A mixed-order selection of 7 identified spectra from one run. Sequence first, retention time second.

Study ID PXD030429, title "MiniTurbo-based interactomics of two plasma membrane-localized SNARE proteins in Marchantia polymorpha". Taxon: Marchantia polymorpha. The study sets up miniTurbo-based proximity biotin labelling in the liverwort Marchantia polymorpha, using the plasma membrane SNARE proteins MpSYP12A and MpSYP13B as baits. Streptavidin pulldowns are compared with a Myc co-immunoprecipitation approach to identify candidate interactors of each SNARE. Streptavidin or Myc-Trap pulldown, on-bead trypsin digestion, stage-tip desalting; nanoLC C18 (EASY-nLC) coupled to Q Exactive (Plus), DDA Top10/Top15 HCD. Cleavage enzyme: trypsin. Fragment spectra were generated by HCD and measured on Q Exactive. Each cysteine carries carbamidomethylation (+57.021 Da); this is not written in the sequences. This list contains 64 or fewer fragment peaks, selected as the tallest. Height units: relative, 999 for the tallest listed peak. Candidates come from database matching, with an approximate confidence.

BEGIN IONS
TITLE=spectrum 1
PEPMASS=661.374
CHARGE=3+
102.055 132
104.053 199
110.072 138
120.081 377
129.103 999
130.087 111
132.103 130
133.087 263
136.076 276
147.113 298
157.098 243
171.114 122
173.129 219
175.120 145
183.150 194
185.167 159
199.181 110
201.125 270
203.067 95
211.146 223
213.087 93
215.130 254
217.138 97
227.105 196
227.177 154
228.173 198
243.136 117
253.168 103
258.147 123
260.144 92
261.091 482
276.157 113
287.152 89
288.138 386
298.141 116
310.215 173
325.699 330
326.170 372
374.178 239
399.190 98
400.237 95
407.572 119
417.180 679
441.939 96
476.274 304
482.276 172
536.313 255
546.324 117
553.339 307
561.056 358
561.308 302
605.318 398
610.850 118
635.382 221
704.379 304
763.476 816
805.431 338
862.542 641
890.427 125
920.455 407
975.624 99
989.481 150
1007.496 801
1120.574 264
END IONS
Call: KVPEVPLVLSDTVESIEK
Confidence: 99%
Matched peaks:
102.055  imm(E)
129.103  y1-H2O+
130.087  y1-NH3+
147.113  y1+
173.129  internal LS-CO
201.125  internal LS
203.067  internal SD
211.146  b2-NH3+
227.105  internal PE
228.173  b2+
243.136  internal IE
258.147  y2-H2O+
276.157  y2+
310.215  internal VPL
325.699  b6++
326.170  internal VPE
476.274  y4+
536.313  b5-NH3+
553.339  b5+
605.318  y5+
635.382  internal PEVPLV
704.379  y6+
763.476  b7+
805.431  y7+
862.542  b8+
920.455  y8+
975.624  b9+
989.481  y9-H2O+
1007.496  y9+
1120.574  y10+
Eluted at 101.0 min

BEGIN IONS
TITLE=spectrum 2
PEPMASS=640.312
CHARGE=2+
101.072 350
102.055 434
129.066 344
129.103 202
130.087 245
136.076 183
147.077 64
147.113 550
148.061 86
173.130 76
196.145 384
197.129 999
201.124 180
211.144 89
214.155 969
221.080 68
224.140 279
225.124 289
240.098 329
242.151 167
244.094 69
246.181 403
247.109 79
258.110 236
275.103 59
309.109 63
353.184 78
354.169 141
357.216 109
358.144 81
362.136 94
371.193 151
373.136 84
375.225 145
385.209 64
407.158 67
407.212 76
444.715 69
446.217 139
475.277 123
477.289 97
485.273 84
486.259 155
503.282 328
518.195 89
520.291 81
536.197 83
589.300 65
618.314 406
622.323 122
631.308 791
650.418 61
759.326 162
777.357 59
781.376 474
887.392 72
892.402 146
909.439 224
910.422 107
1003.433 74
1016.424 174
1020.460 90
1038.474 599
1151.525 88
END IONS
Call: QIEQYN[Deamidated]QEVK
Confidence: 99%
Matched peaks:
101.072  a1+
102.055  imm(E)
129.103  y1-H2O+
130.087  y1-NH3+
136.076  imm(Y)
147.113  y1+
214.155  a2+
224.140  b2-H2O+
225.124  b2-NH3+
240.098  internal EQ-H2O
242.151  b2+
244.094  internal N[Deamidated]Q
246.181  y2+
258.110  internal EQ
353.184  b3-H2O+
354.169  b3-NH3+
357.216  y3-H2O+
371.193  b3+
373.136  internal N[Deamidated]QE
375.225  y3+
407.158  internal QYN[Deamidated]
446.217  y7-H2O++
485.273  y4-H2O+
486.259  y4-NH3+
503.282  y4+
536.197  internal EQYN[Deamidated]
618.314  y5+
631.308  p-H2O++
759.326  b6-H2O+
781.376  y6+
887.392  b7-H2O+
892.402  y7-NH3+
909.439  y7+
1016.424  b8-H2O+
1020.460  y8-H2O+
1038.474  y8+
Eluted at 34.6 min

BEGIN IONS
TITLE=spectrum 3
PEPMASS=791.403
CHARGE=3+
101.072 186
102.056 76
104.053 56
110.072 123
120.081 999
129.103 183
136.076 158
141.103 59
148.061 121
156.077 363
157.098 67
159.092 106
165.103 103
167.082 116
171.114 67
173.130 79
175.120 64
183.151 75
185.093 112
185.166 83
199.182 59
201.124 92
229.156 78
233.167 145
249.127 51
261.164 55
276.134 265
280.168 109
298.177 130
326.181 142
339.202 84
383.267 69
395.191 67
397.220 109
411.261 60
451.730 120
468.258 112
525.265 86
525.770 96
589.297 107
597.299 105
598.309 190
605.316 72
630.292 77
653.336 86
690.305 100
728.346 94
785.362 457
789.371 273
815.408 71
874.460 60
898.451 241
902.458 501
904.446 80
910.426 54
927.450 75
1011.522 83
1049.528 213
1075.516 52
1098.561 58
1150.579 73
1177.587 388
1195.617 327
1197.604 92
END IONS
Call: FRCPEVLFQPSLIGMEAAGIH
Confidence: 99%
Matched peaks:
101.072  imm(Q)
102.056  imm(E)
104.053  imm(M)
110.072  imm(H)
120.081  imm(F)
156.077  y1+
157.098  internal PS-CO
167.082  internal PS-H2O
171.114  internal IG
173.130  internal SL-CO
185.093  internal PS
201.124  internal SL
276.134  internal FQ
280.168  internal PSL-H2O
298.177  internal PSL
326.181  y3+
395.191  b6++
397.220  y4+
411.261  internal PSLI
451.730  b7++
468.258  y5+
525.265  b8++
525.770  b8++ 13C
589.297  b9++
597.299  y6+
598.309  y12++
653.336  y13-H2O++
690.305  b5+
728.346  y7+
785.362  y8+
789.371  b6+
874.460  a7+
898.451  y9+
902.458  b7+
1011.522  y10+
1049.528  b8+
1098.561  y11+
1177.587  b9+
1195.617  y12+
Eluted at 101.9 min

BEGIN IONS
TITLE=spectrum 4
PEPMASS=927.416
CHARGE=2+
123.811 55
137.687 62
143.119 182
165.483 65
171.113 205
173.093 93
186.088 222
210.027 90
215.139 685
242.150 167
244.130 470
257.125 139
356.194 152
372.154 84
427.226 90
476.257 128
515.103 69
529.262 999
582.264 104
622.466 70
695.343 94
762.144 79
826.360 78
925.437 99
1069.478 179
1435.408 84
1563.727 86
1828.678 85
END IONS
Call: AVANADENGSTELSHNPQ
Confidence: 99%
Matched peaks:
143.119  a2+
171.113  b2+
242.150  b3+
244.130  y2+
257.125  internal ANA
356.194  b4+
372.154  internal ANAD
427.226  b5+
582.264  y5+
695.343  y6+
925.437  y8+
1069.478  y10+
Eluted at 33.0 min

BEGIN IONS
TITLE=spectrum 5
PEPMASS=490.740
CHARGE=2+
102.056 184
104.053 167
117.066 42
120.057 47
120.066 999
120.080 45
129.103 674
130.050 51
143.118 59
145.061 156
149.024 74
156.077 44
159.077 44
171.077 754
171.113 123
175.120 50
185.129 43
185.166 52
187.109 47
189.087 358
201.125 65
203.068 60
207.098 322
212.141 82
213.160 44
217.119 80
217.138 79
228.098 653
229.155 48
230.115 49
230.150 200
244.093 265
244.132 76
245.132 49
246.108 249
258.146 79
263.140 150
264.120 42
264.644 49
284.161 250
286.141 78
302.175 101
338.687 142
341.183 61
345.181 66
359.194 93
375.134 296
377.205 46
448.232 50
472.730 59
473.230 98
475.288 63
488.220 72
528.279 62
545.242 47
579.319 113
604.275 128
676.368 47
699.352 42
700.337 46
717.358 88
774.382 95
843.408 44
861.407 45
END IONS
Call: TKDQMLGST
Confidence: 99%
Matched peaks:
102.056  y1-H2O+
104.053  imm(M)
120.066  y1+
189.087  y2-H2O+
207.098  y2+
212.141  b2-H2O+
230.150  b2+
246.108  y3-H2O+
258.146  internal LGS
264.120  y3+
345.181  b3+
359.194  y4-H2O+
375.134  internal DQM
377.205  y4+
473.230  b4+
488.220  internal DQML
604.275  b5+
699.352  b6-H2O+
700.337  b6-NH3+
717.358  b6+
774.382  b7+
843.408  b8-H2O+
861.407  b8+
Eluted at 20.1 min

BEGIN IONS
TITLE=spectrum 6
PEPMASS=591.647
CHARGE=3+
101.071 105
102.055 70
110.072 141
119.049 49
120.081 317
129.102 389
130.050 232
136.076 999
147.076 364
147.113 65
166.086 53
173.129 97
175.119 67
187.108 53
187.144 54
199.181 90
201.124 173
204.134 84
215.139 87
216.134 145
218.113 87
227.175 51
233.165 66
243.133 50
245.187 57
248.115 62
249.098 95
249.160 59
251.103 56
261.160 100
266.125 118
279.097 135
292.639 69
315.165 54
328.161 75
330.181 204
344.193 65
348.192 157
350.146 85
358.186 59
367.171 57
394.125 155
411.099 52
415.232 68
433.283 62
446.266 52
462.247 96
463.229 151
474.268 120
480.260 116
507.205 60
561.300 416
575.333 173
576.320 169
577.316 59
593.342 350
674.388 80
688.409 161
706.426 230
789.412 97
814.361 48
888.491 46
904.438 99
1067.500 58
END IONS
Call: QHTLIIYDDLSKQAQ
Confidence: 99%
Matched peaks:
101.071  a1+
110.072  imm(H)
130.050  y1-NH3+
136.076  imm(Y)
147.076  y1+
173.129  internal LS-CO
187.144  internal TL-CO
199.181  internal LI-CO
201.124  internal LS
215.139  internal TL
216.134  internal SK
218.113  y2+
227.175  internal LI
248.115  b2-H2O+
249.098  b2-NH3+
251.103  internal YD-CO
266.125  b2+
279.097  internal YD
328.161  y3-H2O+
344.193  internal SKQ
350.146  b3-NH3+
367.171  b3+
394.125  internal YDD
415.232  internal SKQA
462.247  b4-H2O+
463.229  b4-NH3+
474.268  y4+
480.260  b4+
561.300  y5+
575.333  b5-H2O+
576.320  b5-NH3+
593.342  b5+
674.388  y6+
688.409  b6-H2O+
706.426  b6+
789.412  y7+
904.438  y8+
1067.500  y9+
Eluted at 98.3 min

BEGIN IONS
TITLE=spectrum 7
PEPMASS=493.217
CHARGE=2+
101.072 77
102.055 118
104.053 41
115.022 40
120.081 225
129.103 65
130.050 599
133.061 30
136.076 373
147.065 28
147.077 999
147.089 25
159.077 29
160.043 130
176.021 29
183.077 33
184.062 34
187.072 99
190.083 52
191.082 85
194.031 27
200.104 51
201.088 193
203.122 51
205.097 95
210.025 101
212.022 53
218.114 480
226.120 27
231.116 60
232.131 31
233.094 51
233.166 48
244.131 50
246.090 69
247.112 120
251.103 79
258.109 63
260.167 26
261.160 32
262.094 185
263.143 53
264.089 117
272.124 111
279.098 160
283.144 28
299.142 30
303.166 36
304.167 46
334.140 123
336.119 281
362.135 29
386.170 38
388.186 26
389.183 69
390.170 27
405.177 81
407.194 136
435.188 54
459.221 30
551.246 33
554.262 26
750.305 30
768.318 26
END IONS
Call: YDGVFGEAQ
Confidence: 98%
Matched peaks:
101.072  imm(Q)
102.055  imm(E)
120.081  imm(F)
130.050  y1-NH3+
136.076  imm(Y)
147.077  y1+
159.077  internal GE-CO
187.072  internal GE
200.104  y2-H2O+
201.088  y2-NH3+
205.097  internal FG
218.114  y2+
251.103  a2+
258.109  internal GEA
272.124  internal DGV
279.098  b2+
304.167  internal GVF
334.140  internal FGE
336.119  b3+
386.170  y4-H2O+
405.177  internal FGEA
407.194  a4+
435.188  b4+
551.246  y5+
750.305  b7-H2O+
768.318  b7+
Eluted at 54.4 min